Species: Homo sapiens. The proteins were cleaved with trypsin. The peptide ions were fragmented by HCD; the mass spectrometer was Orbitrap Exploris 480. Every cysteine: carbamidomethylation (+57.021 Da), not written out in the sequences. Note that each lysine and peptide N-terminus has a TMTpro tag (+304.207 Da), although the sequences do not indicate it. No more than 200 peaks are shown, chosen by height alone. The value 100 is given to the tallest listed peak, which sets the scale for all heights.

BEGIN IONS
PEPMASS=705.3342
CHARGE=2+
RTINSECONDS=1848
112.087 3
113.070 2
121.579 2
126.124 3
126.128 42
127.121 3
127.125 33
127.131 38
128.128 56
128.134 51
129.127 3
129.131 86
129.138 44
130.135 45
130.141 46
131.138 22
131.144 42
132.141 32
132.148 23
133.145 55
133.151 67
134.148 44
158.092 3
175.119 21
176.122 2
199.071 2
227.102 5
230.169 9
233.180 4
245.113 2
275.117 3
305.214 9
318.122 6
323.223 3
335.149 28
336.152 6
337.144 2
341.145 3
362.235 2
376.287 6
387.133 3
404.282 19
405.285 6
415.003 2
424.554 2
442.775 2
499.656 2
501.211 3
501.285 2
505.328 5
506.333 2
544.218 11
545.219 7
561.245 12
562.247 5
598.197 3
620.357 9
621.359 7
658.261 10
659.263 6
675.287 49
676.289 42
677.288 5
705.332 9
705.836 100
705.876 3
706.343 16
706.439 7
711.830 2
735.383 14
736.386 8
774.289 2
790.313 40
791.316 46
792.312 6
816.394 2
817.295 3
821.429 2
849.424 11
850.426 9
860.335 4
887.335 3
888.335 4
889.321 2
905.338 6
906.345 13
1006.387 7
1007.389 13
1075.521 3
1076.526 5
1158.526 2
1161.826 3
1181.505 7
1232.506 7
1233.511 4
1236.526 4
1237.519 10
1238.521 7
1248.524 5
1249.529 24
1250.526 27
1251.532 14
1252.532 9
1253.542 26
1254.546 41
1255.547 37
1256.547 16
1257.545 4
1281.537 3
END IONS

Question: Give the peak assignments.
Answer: y1 +R 175.12, y2 +C 335.15, y4 +PE 561.25, y5 +N 675.29, y6 +D 790.31, y7 +N(+0.98) 905.34, y8 +T 1006.39, b1 +V 404.28, b2 +T 505.33, b3 +N(+0.98) 620.36, b4 +D 735.38, b5 +N 849.42, b7 +PE 1075.52, y1-NH3 158.09, y2-NH3 318.12, y4-NH3 544.22, y5-NH3 658.26, y7-H2O 887.34, a1 376.29, a5 821.43, prec²⁺ 705.33, internal PE 227.10, internal NPE 341.15, internal PEC 387.13, R-NH3 immonium 112.09, tag ion 305.21, reporter ion 126.12, reporter ion 126.13, reporter ion 127.12, reporter ion 127.13, reporter ion 127.13, reporter ion 128.13, reporter ion 128.13, reporter ion 129.13, reporter ion 129.13, reporter ion 129.14, reporter ion 130.14, reporter ion 130.14, reporter ion 131.14, reporter ion 131.14, reporter ion 132.14, reporter ion 132.15, reporter ion 133.15, reporter ion 133.15, reporter ion 134.15, y1 isotope 176.12, y2 isotope 336.15, b1 isotope 405.29, b2 isotope 506.33, y4-NH3 isotope 545.22, y4 isotope 562.25, y5-NH3 isotope 659.26, y5 isotope 676.29, y5 2nd isotope 677.29, b4 isotope 736.39, b5 isotope 850.43

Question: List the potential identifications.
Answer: VTN(+0.98)DNPECR (99%)

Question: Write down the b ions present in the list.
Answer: b1, b2, b3, b4, b5 and b7.

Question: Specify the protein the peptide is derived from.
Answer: CCN family member 1 (CCN1, O00622), residues 251 to 259.